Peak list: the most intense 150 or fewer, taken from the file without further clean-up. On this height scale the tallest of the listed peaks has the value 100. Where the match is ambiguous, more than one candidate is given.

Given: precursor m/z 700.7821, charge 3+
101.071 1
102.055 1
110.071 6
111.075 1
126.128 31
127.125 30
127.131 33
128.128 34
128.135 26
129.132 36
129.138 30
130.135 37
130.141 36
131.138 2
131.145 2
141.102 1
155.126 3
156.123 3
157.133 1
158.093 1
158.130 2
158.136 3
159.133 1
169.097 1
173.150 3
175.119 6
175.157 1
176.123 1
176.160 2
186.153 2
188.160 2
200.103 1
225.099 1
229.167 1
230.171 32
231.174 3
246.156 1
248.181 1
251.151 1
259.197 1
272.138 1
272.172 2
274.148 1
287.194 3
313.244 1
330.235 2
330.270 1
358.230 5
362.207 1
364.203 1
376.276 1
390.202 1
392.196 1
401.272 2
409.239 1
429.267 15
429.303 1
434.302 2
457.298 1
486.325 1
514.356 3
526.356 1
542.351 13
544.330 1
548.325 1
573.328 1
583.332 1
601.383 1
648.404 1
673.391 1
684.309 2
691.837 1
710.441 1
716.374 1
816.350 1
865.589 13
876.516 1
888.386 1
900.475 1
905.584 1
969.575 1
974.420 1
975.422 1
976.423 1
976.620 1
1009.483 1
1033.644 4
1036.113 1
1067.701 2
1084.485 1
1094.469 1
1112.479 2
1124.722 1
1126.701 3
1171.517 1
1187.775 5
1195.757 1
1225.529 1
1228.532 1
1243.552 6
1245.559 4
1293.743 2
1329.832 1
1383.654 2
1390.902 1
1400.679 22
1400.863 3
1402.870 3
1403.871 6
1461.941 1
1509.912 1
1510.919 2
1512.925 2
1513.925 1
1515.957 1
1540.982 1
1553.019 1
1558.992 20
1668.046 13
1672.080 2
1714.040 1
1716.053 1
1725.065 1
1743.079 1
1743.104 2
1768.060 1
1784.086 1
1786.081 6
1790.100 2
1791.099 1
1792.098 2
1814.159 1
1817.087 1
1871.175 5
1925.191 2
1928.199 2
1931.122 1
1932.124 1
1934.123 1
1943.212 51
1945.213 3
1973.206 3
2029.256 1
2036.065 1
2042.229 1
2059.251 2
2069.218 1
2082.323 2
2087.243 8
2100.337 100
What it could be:
- (tmt)-GAAIPAK(tmt)GAK(tmt)N(deam)GK(tmt)	very likely, 95%
PTMs: a TMT 6/10/11-plex tag on the N-terminus, a TMT 6/10/11-plex tag on K7, a TMT 6/10/11-plex tag on K10, deamidation on N11 and a TMT 6/10/11-plex tag on K13
Formula: C83[13C]16H170N20[15N]4O24
Calculated mass: 2099.3238 Da
Mass error: +0.3 ppm
Matched intensity: 68%
Source protein: Nucleolin (NCL, P19338)
Order taken from the database: none
Peak annotations:
- reporter ion, 126.128
- reporter ion, 127.125
- reporter ion, 127.131
- reporter ion, 128.128
- reporter ion, 128.135
- reporter ion, 129.132
- reporter ion, 129.138
- reporter ion, 130.135
- reporter ion, 130.141
- reporter ion, 131.138
- reporter ion, 131.145
- whole tag, 230.171
- whole tag M+1, 231.174
- a(1), 259.197
- b(1), 287.194
- a(2), 330.235
- b(2), 358.230
- y(1), 376.276
- a(3), 401.272
- b(3), 429.267
- int. AK(tmt)G, 486.325
- a(4), 514.356
- int. PAK(tmt), 526.356
- b(4), 542.351
- int. AK(tmt)N(deam), 544.330
- y(3), 548.325
- b(6), 710.441
- y(4), 905.584
- y(5), 976.620
- y(6), 1033.644
- b(7), 1067.701
- b(8), 1124.722
- b(9), 1195.757
- y(7), 1390.902
- y(8), 1461.941
- b(10), 1553.019
- y(9), 1558.992
- b(11), 1668.046
- y(10), 1672.080
- b(12), 1725.065
- y(11), 1743.104
- y(12), 1814.159
- precursor, 2100.337

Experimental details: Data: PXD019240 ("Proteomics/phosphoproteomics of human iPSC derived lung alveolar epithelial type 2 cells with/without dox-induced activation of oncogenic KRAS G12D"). Source organism: Homo sapiens. Sample details: strain: iPSC line with NKX2-1 GFP and SFTPC tdTomato reporters; material: iPSC-derived alveolar epithelial type 2 cells; genotype: doxycycline-inducible KRAS G12D in AAVS1; extract: whole proteome; tmt mix: doxycycline vs vehicle. For digestion, trypsin was used. The mass spectrometer was Q Exactive HF-X. These are deconvoluted peaks, so an ion of higher charge, the precursor included, can appear at its 1+ m/z.